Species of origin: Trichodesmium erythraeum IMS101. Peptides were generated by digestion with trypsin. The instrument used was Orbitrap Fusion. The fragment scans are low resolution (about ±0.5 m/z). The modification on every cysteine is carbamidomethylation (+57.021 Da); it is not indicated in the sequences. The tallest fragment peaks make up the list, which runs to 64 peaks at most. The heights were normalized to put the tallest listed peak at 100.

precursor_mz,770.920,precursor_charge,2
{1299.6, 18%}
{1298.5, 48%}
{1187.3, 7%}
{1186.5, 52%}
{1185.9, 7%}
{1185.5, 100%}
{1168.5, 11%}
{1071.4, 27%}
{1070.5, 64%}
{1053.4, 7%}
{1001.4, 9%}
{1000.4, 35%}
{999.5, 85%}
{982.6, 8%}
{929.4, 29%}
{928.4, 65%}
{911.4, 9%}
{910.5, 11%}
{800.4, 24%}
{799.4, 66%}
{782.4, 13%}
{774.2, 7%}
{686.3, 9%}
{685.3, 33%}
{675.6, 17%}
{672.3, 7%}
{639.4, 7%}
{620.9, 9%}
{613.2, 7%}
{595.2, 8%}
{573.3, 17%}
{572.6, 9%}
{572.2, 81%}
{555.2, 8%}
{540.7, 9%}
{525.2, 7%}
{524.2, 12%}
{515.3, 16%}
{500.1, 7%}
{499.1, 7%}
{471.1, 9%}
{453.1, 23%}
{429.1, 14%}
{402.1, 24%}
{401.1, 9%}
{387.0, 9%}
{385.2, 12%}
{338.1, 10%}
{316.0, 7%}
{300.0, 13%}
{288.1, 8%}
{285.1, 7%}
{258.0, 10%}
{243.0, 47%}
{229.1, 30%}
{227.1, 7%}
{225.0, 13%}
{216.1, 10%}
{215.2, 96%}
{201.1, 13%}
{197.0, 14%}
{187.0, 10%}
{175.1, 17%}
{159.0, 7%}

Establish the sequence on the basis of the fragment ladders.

The neutral mass calculated from the precursor m/z 770.920 and charge 2+ is 1539.825 Da.

From the C-terminus, the y series, with water plus one proton (19.018) as its origin:
y1 175.1: +156.1 = R
y2 288.1: +113.0 = L/I
y3 402.1: +114.0 = N
y4 515.3: +113.2 = L/I
y5 572.2: +56.9 = G
y6 685.3: +113.1 = L/I
y7 799.4: +114.1 = N
y8 928.4: +129.0 = E
y9 999.5: +71.1 = A
y10 1070.5: +71.0 = A
y11 1185.5: +115.0 = D
y12 1298.5: +113.0 = L/I
Delta (MH+ - last y): 242.3 = a gap consistent with E + L/I, or K/Q + N

Beginning at a proton (1.007), read the b ions from the N-terminus:
b2 243.0: +242.0 = a gap consistent with E + L/I, or K/Q + N
b4 471.1: +228.1 = a gap consistent with D + L/I, or E + V, or M + P, or N + N
b6 613.2: +142.1 = a mass that would fit A + A

The steps fix [242.0]LDAAENLGLNLR, where a mass stands for residues that they leave open. Leu and Ile weigh the same, so both are written L.

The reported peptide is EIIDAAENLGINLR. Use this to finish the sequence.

- EI: calculated 242.127, observed 242.0
Its calculated mass is 1539.826 Da, and the precursor gives 1539.825.

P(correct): 99%
Peaks accounted for: 175.1 -> y1 | 215.2 -> a2 | 225.0 -> b2-H2O | 243.0 -> b2 | 288.1 -> y2 | 338.1 -> b3-H2O | 385.2 -> y3-NH3 | 402.1 -> y3 | 453.1 -> b4-H2O | 471.1 -> b4 | 500.1 -> y9++ | 515.3 -> y4 | 524.2 -> b5-H2O | 555.2 -> y5-NH3 | 572.2 -> y5 | 595.2 -> b6-H2O | 613.2 -> b6 | 685.3 -> y6 | 686.3 -> y6 iso1 | 782.4 -> y7-NH3 | 799.4 -> y7 | 800.4 -> y7 iso1 | 910.5 -> y8-H2O | 928.4 -> y8 | 929.4 -> y8 iso1 | 982.6 -> y9-NH3 | 999.5 -> y9 | 1000.4 -> y9 iso1 | 1053.4 -> y10-NH3 | 1070.5 -> y10 | 1071.4 -> y10 iso1 | 1168.5 -> y11-NH3 | 1185.5 -> y11 | 1298.5 -> y12 | 1299.6 -> y12 iso1